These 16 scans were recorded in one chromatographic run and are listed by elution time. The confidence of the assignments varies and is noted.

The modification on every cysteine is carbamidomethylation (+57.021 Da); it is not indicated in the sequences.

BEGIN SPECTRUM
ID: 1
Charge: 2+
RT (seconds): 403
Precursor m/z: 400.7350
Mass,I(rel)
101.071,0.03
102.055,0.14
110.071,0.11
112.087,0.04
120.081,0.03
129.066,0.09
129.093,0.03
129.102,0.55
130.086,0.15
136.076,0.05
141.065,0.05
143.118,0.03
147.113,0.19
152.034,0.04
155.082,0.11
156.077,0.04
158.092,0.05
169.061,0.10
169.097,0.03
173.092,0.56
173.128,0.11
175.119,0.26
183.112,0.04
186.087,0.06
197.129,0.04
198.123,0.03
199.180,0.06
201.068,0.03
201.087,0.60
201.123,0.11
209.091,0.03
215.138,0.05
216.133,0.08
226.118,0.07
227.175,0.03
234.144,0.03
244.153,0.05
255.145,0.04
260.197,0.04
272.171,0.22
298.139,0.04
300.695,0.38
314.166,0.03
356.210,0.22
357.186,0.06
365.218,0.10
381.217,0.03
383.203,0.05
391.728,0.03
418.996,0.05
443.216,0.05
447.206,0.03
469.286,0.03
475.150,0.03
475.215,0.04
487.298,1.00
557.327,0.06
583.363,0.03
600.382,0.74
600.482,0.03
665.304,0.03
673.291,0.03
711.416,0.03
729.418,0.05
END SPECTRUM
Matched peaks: 175.119 is y1 +R | 272.171 is y2 +P | 487.298 is y4 +SK | 244.153 is y4 2+ | 600.382 is y5 +I | 300.695 is y5 2+ | 729.418 is y6 +E | 365.218 is y6 2+ | 201.087 is b2 +AE | 158.092 is y1-NH3 | 255.145 is y2-NH3 | 469.286 is y4-H2O | 711.416 is y6-H2O | 356.210 is y6-H2O 2+ | 173.092 is a2 | 391.728 is precursor-H2O 2+ | 173.128 is internal IS-CO | 183.112 is internal IS-H2O | 198.123 is internal SK-H2O | 201.123 is internal IS | 216.133 is internal SK | 102.055 is immonium E | 112.087 is immonium R-NH3
Proposed peptide: AEISKPR (confidence 0.75) / something unlisted (confidence 0.25)

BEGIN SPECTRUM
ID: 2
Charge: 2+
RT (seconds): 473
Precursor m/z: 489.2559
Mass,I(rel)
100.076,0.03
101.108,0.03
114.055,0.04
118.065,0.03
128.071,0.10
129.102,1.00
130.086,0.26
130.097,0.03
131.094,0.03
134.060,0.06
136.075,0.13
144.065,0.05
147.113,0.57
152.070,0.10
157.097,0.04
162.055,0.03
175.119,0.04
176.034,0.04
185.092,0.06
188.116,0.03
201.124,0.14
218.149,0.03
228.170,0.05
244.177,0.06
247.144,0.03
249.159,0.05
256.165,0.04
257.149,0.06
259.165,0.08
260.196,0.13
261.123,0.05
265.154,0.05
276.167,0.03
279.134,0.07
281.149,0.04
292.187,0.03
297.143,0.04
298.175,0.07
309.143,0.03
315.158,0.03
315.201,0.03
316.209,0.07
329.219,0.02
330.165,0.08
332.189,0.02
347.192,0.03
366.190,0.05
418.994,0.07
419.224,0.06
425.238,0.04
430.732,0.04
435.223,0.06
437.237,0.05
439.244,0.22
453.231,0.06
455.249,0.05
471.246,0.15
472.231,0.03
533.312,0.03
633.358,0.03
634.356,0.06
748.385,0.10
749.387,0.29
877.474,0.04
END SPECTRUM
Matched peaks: nothing assigned
Proposed peptide: none found

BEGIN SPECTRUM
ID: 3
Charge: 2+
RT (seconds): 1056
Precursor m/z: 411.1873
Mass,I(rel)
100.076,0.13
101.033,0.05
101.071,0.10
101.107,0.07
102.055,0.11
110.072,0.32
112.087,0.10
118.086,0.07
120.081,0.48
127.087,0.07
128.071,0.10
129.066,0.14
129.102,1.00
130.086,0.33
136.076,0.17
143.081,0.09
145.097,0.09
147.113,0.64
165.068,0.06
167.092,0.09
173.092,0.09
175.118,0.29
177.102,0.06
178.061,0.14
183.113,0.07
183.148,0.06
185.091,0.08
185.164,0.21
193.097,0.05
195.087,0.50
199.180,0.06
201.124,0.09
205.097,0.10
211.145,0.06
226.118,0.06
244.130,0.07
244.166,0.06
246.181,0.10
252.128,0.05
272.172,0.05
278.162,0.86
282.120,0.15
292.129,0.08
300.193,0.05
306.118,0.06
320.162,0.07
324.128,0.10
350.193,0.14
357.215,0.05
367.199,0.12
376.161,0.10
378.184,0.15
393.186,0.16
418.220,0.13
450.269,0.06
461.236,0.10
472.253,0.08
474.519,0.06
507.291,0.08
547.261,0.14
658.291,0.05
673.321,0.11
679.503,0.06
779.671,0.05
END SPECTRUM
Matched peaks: nothing assigned
Proposed peptide: unknown

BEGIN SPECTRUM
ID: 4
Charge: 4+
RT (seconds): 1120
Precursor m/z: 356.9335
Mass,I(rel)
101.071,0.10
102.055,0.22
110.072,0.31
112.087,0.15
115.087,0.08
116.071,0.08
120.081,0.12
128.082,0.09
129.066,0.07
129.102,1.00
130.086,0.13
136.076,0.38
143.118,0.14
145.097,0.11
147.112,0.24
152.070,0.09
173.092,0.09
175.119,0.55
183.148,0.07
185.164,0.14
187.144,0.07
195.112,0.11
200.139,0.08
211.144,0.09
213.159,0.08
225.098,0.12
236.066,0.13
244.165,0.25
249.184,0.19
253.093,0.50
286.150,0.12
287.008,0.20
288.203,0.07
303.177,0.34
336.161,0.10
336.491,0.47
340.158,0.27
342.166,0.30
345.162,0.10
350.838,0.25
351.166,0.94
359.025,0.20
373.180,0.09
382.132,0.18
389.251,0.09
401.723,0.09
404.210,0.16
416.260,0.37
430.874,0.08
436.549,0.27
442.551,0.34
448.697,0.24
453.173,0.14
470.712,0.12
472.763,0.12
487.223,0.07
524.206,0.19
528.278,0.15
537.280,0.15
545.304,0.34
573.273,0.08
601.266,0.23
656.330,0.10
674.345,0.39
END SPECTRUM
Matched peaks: 175.119 is y1 +R | 303.177 is y2 +Q | 416.260 is y3 +L | 545.304 is y4 +E | 674.345 is y5 +E | 401.723 is y6 2+ +K | 472.763 is y8 2+ +AA | 537.280 is y9 2+ +E | 404.210 is y10 3+ +H | 442.551 is y11 3+ +D | 286.150 is y2-NH3 | 528.278 is y4-NH3 | 656.330 is y5-H2O | 382.132 is internal DHE | 453.173 is internal DHEA | 101.071 is immonium Q | 102.055 is immonium E | 110.072 is immonium H | 112.087 is immonium R-NH3
Proposed peptide: VDHEAAKEELQR (confidence 0.99)

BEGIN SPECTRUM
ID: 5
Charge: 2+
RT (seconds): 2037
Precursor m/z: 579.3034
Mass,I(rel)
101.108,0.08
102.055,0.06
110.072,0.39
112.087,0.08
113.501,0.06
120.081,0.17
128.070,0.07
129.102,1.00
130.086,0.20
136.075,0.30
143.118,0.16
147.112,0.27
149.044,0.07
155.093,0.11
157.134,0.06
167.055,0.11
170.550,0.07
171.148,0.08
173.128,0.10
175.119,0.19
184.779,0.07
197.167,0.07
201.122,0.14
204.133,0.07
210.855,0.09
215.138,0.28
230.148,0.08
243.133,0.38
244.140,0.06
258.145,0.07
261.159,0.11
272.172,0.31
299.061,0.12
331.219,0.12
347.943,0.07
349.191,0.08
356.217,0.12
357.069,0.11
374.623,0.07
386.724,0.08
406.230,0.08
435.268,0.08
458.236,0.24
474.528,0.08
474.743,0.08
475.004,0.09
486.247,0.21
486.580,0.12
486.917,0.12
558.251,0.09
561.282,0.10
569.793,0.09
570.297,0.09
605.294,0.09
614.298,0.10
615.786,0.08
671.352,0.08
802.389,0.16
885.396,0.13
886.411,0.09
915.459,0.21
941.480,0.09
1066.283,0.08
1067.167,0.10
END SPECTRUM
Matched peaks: 147.112 is y1 +K | 406.230 is y4 +ATS | 671.352 is y6 +QH | 802.389 is y7 +M | 915.459 is y8 +L | 458.236 is y8 2+ | 243.133 is b2 +LE | 356.217 is b3 +L | 129.102 is y1-H2O | 130.086 is y1-NH3 | 215.138 is a2 | 570.297 is precursor-H2O 2+ | 101.108 is immonium K | 102.055 is immonium E | 110.072 is immonium H
Proposed peptide: LELMQHATSK (confidence 0.85) / something unlisted (confidence 0.15)

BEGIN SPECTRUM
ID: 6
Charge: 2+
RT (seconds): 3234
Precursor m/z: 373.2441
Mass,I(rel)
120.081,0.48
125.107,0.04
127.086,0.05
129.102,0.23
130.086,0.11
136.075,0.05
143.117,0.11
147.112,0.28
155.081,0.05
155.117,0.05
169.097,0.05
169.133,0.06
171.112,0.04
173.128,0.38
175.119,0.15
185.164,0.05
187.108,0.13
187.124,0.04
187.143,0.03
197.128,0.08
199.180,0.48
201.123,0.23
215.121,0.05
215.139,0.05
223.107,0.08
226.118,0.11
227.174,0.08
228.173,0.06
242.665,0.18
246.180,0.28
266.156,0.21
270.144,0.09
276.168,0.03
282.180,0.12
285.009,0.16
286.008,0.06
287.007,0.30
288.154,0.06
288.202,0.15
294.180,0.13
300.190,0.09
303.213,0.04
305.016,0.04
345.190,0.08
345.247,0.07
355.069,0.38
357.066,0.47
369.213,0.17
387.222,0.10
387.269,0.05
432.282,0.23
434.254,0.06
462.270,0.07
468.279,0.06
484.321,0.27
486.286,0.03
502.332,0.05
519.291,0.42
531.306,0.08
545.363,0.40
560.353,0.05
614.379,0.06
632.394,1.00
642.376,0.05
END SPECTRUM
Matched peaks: 147.112 is y1 +K | 246.180 is y2 +V | 345.247 is y3 +V | 432.282 is y4 +S | 545.363 is y5 +L | 632.394 is y6 +S | 201.123 is b2 +LS | 129.102 is y1-H2O | 130.086 is y1-NH3 | 614.379 is y6-H2O | 173.128 is a2 | 270.144 is internal SLS-H2O | 282.180 is internal LSV-H2O | 288.154 is internal SLS | 300.190 is internal LSV | 387.222 is internal SLSV
Proposed peptide: LSLSVVK (confidence 0.98)

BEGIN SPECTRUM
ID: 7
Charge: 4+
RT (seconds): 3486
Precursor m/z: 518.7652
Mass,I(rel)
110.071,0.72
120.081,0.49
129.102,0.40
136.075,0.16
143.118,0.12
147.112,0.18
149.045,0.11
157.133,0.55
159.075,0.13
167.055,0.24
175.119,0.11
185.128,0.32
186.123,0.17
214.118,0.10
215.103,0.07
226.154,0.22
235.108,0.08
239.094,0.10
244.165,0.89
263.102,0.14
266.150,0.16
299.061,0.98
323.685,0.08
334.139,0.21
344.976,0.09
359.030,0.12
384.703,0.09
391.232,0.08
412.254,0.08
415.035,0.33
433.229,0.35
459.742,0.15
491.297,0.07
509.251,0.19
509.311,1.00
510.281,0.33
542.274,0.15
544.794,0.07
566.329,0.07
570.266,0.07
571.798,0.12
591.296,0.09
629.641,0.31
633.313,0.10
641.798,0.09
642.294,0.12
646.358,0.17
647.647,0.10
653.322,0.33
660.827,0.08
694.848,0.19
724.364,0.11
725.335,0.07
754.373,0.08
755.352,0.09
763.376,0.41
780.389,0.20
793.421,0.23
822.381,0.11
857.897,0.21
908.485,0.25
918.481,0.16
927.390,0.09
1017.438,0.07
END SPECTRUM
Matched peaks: nothing assigned
Proposed peptide: unassigned

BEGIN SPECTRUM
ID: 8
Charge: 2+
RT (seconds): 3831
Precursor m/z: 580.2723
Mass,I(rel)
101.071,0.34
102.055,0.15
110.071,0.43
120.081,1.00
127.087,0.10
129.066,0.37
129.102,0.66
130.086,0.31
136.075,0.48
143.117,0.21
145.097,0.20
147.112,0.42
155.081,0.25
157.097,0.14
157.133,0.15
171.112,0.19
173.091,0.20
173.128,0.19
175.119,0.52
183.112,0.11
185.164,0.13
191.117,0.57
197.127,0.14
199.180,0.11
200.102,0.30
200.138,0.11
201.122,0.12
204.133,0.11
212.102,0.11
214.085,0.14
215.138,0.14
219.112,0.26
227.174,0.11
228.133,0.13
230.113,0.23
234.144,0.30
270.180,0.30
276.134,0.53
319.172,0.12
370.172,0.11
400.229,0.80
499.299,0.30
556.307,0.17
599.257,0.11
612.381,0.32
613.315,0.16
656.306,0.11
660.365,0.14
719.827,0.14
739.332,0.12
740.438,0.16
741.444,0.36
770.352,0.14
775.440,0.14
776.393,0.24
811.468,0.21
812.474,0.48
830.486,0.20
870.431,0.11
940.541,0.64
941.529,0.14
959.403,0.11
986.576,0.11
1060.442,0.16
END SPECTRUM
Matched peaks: nothing assigned
Proposed peptide: not identified
Part of the spectrum fits: AFGAAQLVPQR, 2+, precursor 579.33. Ions: 175.119 is y1 | 219.112 is b2 | 276.134 is b3 | 400.229 is y3 | 499.299 is y4 | 612.381 is y5 | 740.438 is y6

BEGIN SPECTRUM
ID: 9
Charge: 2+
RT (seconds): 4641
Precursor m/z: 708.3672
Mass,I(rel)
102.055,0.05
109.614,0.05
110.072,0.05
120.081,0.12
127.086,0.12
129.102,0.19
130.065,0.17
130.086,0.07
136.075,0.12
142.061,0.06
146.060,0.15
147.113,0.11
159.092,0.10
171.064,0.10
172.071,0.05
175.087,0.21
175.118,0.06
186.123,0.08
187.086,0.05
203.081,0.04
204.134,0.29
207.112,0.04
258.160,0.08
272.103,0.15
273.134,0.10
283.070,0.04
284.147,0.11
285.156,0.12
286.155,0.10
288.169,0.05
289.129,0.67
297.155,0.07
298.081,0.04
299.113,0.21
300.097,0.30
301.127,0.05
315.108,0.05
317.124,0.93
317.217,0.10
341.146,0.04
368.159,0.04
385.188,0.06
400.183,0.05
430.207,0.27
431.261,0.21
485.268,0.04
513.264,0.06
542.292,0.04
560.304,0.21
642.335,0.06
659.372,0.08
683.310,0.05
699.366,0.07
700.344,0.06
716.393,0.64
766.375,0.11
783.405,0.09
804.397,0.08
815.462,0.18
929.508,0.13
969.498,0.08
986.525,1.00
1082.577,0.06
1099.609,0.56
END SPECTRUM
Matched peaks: nothing assigned
Proposed peptide: no peptide assigned

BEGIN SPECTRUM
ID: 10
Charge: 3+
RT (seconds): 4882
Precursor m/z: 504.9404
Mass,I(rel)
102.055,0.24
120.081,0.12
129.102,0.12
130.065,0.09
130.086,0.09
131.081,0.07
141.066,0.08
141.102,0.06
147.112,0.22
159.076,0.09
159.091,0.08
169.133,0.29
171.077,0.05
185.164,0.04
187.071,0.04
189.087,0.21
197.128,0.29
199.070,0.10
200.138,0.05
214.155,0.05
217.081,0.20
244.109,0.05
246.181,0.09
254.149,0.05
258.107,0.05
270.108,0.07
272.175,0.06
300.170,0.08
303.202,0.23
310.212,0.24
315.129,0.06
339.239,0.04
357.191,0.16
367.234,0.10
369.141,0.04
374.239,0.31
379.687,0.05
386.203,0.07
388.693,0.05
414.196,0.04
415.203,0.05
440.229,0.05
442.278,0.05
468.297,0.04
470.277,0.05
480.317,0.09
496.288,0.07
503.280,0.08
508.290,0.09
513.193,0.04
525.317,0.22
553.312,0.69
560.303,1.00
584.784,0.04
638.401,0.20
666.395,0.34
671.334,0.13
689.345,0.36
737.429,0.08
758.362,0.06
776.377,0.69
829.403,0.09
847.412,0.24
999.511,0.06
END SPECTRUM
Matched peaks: nothing assigned
Proposed peptide: unidentified

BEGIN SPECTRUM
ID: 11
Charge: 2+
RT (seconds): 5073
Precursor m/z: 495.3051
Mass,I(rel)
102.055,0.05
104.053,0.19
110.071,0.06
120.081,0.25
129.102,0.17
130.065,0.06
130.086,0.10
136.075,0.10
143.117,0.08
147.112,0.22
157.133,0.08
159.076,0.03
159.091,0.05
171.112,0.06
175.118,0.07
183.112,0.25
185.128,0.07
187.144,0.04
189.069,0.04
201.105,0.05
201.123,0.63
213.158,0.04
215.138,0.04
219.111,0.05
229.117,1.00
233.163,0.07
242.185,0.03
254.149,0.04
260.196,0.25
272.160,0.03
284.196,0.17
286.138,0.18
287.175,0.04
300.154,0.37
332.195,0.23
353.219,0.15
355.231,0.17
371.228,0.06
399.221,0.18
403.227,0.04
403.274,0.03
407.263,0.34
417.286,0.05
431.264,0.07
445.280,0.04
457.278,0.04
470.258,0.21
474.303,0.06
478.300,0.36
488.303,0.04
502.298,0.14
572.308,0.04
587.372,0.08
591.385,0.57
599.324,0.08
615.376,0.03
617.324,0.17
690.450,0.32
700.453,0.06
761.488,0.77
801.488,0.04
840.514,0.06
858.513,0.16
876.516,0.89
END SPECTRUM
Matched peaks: 147.112 is y1 +K | 260.196 is y2 +I | 407.263 is y3 +F | 478.300 is y4 +A | 591.385 is y5 +L | 690.450 is y6 +V | 761.488 is y7 +A | 876.516 is y8 +D | 229.117 is b2 +ID | 300.154 is b3 +A | 399.221 is b4 +V | 129.102 is y1-H2O | 130.086 is y1-NH3 | 242.185 is y2-H2O | 201.123 is a2 | 272.160 is a3 | 371.228 is a4 | 143.117 is internal AV-CO | 157.133 is internal LA-CO | 171.112 is internal AV | 185.128 is internal LA | 213.158 is internal VL | 219.111 is internal AF | 284.196 is internal AVL | 286.138 is internal DAV | 332.195 is internal LAF | 355.231 is internal AVLA | 431.264 is internal VLAF | 445.280 is internal LAFI | 120.081 is immonium F
Proposed peptide: IDAVLAFIK (confidence 0.99)

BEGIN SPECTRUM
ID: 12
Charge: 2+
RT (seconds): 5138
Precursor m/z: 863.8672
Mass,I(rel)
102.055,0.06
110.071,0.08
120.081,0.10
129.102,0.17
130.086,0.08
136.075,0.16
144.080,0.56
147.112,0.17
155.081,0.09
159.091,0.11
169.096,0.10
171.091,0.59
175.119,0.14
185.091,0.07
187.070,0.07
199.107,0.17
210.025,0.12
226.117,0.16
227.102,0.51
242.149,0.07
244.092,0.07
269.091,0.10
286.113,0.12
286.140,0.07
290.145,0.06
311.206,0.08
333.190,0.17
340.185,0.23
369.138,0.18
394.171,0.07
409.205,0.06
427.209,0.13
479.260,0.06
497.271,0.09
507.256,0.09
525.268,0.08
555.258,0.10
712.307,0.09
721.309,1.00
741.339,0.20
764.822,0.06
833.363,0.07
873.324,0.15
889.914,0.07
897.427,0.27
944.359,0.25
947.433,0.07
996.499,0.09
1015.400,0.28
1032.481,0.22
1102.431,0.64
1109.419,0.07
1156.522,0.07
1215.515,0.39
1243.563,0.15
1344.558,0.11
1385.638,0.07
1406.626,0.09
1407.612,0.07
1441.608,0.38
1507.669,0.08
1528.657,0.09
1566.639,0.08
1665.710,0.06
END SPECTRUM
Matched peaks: nothing assigned
Proposed peptide: none found

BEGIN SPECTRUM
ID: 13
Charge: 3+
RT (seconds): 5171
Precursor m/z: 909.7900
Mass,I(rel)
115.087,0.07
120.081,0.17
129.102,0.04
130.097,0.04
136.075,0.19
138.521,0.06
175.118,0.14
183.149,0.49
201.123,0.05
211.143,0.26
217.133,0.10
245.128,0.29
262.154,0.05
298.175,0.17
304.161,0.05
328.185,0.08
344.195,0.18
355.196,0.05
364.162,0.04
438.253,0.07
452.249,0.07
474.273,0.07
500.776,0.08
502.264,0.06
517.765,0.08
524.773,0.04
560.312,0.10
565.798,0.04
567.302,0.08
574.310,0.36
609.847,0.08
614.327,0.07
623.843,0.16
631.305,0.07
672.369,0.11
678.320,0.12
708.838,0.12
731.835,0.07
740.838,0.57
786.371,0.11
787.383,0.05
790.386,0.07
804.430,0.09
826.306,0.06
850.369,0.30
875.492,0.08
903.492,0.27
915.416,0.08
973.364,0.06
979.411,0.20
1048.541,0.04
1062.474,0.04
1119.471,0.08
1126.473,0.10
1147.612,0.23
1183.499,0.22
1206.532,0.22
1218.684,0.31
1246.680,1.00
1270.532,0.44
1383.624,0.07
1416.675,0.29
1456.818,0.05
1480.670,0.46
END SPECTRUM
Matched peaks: nothing assigned
Proposed peptide: unidentified

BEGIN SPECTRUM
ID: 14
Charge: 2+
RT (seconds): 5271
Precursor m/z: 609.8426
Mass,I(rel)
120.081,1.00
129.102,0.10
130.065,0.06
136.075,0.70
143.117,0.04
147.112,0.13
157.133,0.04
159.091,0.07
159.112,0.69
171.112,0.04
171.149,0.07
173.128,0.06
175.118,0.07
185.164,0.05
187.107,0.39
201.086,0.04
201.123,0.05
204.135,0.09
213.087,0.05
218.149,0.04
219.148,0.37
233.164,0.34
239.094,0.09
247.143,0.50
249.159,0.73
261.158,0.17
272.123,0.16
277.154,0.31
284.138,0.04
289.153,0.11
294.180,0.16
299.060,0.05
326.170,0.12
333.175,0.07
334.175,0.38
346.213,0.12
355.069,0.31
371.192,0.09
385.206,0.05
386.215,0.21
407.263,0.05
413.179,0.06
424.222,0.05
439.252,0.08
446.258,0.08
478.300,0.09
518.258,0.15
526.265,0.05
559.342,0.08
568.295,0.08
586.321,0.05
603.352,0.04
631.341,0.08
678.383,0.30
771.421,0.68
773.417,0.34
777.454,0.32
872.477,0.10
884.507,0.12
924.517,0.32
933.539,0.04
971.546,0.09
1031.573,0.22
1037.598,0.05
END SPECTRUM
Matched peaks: nothing assigned
Proposed peptide: no confident match

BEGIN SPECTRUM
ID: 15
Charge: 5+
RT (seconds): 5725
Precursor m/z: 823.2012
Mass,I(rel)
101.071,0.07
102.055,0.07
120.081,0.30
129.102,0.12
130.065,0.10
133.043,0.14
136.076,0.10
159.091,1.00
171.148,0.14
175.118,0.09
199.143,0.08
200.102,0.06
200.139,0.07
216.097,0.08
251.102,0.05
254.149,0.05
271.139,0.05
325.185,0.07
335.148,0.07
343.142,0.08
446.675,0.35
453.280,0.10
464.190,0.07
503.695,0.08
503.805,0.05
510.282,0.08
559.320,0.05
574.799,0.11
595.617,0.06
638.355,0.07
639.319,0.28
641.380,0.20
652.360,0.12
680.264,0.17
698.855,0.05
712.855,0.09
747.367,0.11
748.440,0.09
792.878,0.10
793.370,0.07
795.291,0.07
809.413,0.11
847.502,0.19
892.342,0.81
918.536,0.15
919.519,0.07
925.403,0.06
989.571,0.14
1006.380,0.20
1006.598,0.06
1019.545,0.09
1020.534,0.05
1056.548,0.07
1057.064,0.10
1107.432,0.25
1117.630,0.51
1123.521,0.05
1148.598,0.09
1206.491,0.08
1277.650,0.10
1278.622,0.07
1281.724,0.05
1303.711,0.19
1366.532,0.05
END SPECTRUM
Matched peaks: nothing assigned
Proposed peptide: not identified

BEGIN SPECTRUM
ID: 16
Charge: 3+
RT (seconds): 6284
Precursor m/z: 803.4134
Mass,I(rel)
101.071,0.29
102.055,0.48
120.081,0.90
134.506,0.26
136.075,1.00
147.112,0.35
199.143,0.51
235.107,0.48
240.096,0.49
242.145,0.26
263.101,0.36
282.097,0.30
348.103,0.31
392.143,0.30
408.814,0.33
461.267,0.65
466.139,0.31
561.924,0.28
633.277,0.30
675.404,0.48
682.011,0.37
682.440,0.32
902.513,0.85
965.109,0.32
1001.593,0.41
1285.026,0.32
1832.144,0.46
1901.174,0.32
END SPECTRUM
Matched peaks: 147.112 is y1 +K | 461.267 is y4 +SVQ | 675.404 is y6 +TL | 902.513 is y8 +NI | 1001.593 is y9 +V | 263.101 is b2 +DF | 392.143 is b3 +E | 633.277 is b5 +QI | 235.107 is a2 | 101.071 is immonium Q | 102.055 is immonium E | 120.081 is immonium F
Proposed peptide: DFEQIADFLEQAVNITLSVQK (confidence 0.90)

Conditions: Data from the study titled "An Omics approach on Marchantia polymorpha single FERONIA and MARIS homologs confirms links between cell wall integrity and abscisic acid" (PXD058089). Taxonomy: Marchantia polymorpha. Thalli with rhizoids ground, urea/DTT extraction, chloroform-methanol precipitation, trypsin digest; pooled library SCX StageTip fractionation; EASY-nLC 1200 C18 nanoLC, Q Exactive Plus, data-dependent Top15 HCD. Sample conditions: run type: fraction series; material: thallus with rhizoids; pooled conditions: Tak-1, Tak-2, Mpfer-1, Mpmri-1; extract: strong cation exchange fractionation; fraction: SCX fraction 8. The peptides result from digestion with trypsin. Mass spectrometer: Q Exactive Plus. Fragmentation method: HCD.